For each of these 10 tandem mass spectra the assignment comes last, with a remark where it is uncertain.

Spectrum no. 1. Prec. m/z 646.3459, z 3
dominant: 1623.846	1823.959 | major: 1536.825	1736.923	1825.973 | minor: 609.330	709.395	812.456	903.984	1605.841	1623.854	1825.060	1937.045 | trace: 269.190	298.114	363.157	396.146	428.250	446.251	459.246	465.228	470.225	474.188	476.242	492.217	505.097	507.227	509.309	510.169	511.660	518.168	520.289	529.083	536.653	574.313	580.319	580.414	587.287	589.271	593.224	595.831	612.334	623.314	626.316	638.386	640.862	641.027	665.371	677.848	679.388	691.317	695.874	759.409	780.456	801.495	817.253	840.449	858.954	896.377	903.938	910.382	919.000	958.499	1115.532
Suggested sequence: LSLSEEQLEKAAEKYAK
Certainty: 90%
Also possible: n/a
Observed mass: 1936.016 Da; Residues whose order the peaks leave open: S4-A11, A12-E13, K14-K17
Interpreted peaks: y8-NH3(2+) at 446.251, int(SEEQ) at 474.188, y4 at 509.309, y12-NH3(2+) at 695.874, y6 at 709.395, y14-H2O at 1605.841, y14 at 1623.846, y15 at 1736.923, y16 at 1823.959, prec at 1937.045

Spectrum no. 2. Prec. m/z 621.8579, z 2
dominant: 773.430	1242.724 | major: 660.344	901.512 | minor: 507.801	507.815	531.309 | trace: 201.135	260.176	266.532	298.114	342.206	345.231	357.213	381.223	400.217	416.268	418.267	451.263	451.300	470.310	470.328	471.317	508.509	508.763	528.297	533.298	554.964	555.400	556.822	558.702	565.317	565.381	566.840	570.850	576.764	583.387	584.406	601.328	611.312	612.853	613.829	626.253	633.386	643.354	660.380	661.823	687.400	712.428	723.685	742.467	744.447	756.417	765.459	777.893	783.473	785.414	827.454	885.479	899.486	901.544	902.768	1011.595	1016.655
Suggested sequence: IDLKIEDALGR
Certainty: 99%
Also possible: n/a
Observed mass: 1241.701 Da; Residues whose order the peaks leave open: G10-R11
Interpreted peaks: b3 at 342.206, y3 at 345.231, y4 at 416.268, y8(2+) at 451.263, b4 at 470.310, y9(2+) at 507.801, y10(2+) at 565.317, b5-H2O at 565.381, b5 at 583.387, prec-H2O(2+) at 612.853, y6 at 660.344, b6 at 712.428, y7 at 773.430, b7 at 827.454, y8 at 901.512, b9 at 1011.595, prec at 1242.724

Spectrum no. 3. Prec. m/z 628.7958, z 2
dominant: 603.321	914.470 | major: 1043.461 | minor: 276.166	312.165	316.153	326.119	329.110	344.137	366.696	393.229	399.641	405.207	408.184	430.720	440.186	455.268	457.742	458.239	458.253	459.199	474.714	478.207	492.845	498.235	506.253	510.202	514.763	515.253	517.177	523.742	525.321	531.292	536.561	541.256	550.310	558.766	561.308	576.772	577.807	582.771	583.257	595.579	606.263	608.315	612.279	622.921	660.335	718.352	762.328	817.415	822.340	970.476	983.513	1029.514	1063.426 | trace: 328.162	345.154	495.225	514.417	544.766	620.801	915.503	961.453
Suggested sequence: NNNPVDPTETR
Certainty: 99%
Also possible: n/a
Observed mass: 1255.577 Da; Residues whose order the peaks leave open: T10-R11
Interpreted peaks: y2 at 276.166, y3 at 405.207, b4 at 440.186, y8(2+) at 457.742, y4 at 506.253, y9(2+) at 514.763, y5 at 603.321, y6 at 718.352, y7 at 817.415, y8 at 914.470

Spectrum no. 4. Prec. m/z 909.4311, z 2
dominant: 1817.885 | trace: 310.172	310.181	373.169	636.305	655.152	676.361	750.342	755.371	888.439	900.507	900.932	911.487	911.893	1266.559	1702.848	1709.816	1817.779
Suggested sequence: DLRPYPNSC[Carbamidomethyl]YLEYK
Certainty: 60%
Also possible: n/a
Observed mass: 1816.848 Da
Interpreted peaks: y2 at 310.172, prec-NH3(2+) at 900.932, b10 at 1266.559, y13 at 1702.848

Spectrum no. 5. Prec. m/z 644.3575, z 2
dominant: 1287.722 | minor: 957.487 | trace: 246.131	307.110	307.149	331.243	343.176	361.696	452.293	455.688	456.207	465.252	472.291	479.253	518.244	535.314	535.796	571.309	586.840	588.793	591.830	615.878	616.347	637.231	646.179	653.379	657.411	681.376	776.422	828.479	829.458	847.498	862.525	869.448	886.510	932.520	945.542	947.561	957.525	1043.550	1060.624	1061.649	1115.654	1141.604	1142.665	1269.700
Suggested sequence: EGRPIGAFELAK
Certainty: 90%
Also possible: n/a
Observed mass: 1286.700 Da; Residues whose order the peaks leave open: E1-R3, P4-A7, F8-E9
Interpreted peaks: b3 at 343.176, b9(2+) at 479.253, b10(2+) at 535.796, b11(2+) at 571.309, a7 at 653.379, b7 at 681.376, y9 at 945.542, b9 at 957.487, b11 at 1141.604, prec at 1287.722

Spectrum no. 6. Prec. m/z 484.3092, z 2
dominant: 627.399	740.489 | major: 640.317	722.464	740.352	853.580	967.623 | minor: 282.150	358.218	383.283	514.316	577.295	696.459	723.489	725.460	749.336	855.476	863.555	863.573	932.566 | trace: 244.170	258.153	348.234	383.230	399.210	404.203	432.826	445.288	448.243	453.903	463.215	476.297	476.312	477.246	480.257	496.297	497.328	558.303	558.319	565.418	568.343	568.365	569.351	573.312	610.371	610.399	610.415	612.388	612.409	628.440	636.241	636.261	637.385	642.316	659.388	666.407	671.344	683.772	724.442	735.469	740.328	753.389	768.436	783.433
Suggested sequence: NLLLRNPK
Certainty: 98%
Also possible: n/a
Observed mass: 966.604 Da; Residues whose order the peaks leave open: P7-K8
Interpreted peaks: y2 at 244.170, y3 at 358.218, int(LLR) at 383.283, int(LLRN) at 497.328, y4 at 514.316, y5-NH3 at 610.371, b5 at 610.399, y5 at 627.399, a6 at 696.459, b6 at 724.442, y6 at 740.489, y7 at 853.580

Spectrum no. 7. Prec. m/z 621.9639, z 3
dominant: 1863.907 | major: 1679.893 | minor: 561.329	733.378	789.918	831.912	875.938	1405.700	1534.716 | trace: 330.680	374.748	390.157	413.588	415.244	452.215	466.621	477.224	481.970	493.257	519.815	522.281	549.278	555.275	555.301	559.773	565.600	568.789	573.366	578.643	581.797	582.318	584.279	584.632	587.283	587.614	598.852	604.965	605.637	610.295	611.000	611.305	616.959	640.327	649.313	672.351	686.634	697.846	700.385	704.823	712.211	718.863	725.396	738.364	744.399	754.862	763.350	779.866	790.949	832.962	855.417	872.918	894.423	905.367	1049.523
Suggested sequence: NSKEVEKGEYNEFYK
Certainty: 60%
Also possible: n/a
Observed mass: 1862.870 Da
Interpreted peaks: y13(2+) at 831.912, b8-NH3 at 855.417, y12 at 1534.716

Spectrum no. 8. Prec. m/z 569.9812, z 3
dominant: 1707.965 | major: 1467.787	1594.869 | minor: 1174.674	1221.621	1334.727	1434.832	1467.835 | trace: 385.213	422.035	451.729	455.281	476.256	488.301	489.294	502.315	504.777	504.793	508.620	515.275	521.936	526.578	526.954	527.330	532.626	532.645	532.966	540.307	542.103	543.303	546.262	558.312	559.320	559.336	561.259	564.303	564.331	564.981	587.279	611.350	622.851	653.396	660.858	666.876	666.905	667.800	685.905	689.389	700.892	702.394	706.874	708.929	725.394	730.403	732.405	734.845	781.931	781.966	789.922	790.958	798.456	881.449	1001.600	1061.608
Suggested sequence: LC[Carbamidomethyl]EIIRNHLANLNK
Certainty: 90%
Also possible: n/a
Observed mass: 1706.922 Da; Residues whose order the peaks leave open: R6-L9, A10-N11, L12-K14
Interpreted peaks: y9(2+) at 540.307, y5 at 559.320, prec-NH3(3+) at 564.303, y11(2+) at 653.396, b7-H2O at 881.449, b11 at 1334.727, y12 at 1434.832, y13 at 1594.869

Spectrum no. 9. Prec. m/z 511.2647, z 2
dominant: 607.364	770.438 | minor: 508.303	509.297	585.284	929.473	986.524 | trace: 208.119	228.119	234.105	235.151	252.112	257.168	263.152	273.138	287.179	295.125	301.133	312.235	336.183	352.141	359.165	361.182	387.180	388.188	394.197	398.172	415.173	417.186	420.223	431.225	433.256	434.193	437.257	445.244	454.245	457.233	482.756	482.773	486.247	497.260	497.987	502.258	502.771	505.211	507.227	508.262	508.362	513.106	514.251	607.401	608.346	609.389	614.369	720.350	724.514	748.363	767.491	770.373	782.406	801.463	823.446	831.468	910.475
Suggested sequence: GGHYVAYVR
Certainty: 99%
Also possible: n/a
Observed mass: 1020.515 Da; Residues whose order the peaks leave open: V8-R9
Interpreted peaks: b3-H2O at 234.105, b3 at 252.112, y2-NH3 at 257.168, a4 at 387.180, b4 at 415.173, y3-NH3 at 420.223, y3 at 437.257, y7(2+) at 454.245, y8(2+) at 482.756, prec-H2O(2+) at 502.258, y4 at 508.303, b5 at 514.251, b6 at 585.284, y5 at 607.364, a7 at 720.350, b7 at 748.363, y6 at 770.438

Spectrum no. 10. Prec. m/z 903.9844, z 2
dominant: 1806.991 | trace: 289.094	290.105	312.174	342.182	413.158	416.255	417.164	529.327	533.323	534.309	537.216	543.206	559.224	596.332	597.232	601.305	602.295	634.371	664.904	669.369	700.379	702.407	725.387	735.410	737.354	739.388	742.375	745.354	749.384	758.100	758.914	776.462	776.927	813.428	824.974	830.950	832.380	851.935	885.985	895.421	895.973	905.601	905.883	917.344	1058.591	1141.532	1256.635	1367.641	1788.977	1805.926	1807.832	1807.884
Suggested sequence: GTVFKTDANGALVDISAK
Certainty: 60%
Also possible: n/a
Observed mass: 1805.954 Da
Interpreted peaks: b7 at 749.384, y11 at 1058.591, y13-H2O at 1256.635

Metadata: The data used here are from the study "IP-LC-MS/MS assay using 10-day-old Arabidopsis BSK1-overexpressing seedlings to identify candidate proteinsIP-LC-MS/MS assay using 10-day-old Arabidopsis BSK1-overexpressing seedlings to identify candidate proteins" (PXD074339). This one is from Arabidopsis thaliana. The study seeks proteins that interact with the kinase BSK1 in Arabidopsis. Conditions of this sample: material: seedlings; time: 10 days; extract: anti-GFP immunoprecipitation. Proteins were subjected to digestion with trypsin. Data were collected with CID fragmentation on timsTOF Pro.